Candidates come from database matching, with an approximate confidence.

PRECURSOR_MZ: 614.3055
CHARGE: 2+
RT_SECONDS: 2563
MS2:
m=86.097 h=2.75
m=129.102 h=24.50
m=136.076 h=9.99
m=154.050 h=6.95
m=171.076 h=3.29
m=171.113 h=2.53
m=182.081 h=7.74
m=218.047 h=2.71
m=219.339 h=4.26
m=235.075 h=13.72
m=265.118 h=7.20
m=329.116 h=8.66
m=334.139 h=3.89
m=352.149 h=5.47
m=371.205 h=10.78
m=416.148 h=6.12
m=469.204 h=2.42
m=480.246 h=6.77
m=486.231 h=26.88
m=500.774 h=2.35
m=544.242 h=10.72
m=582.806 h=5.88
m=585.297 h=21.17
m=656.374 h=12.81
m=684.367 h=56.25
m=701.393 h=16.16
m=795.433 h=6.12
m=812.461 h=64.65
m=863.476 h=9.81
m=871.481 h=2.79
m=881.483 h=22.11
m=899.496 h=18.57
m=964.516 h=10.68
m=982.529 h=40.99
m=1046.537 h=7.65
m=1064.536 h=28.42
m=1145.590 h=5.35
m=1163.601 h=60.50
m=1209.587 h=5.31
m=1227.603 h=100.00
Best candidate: RVDDVVKSM(ox)Y (near certain)
PTMs: oxidation on M9
Formula: C52H86N14O18S
Mass error: -0.1 ppm
Share of listed intensity explained: 70%
Bonds covered: 7 of 9
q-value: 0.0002
Source protein: Transmembrane protein 98 (TMEM98, Q9Y2Y6)
Location: 138-147
Protein's organism: Homo sapiens
Assigned peaks: [(182.08, "y1"), (329.12, "y2"), (416.15, "y3"), (544.24, "y4"), (371.21, "b3"), (486.23, "b4"), (585.30, "b5"), (684.37, "b6"), (812.46, "b7"), (899.50, "b8"), (1046.54, "b9"), (265.12, "y2-CH4SO"), (352.15, "y3-CH4SO"), (480.25, "y4-CH4SO"), (469.20, "b4-NH3"), (795.43, "b7-NH3"), (881.48, "b8-H2O"), (982.53, "b9-CH4SO"), (656.37, "a6"), (1227.60, "precursor"), (235.08, "internal SM(ox)"), (136.08, "immonium Y")]

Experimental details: Sampled organism(s): Homo sapiens. The sample: extract: MHC class I immunoprecipitated peptides. The peptides under study were measured in the absence of a protease digestion step. Run on orbitrap.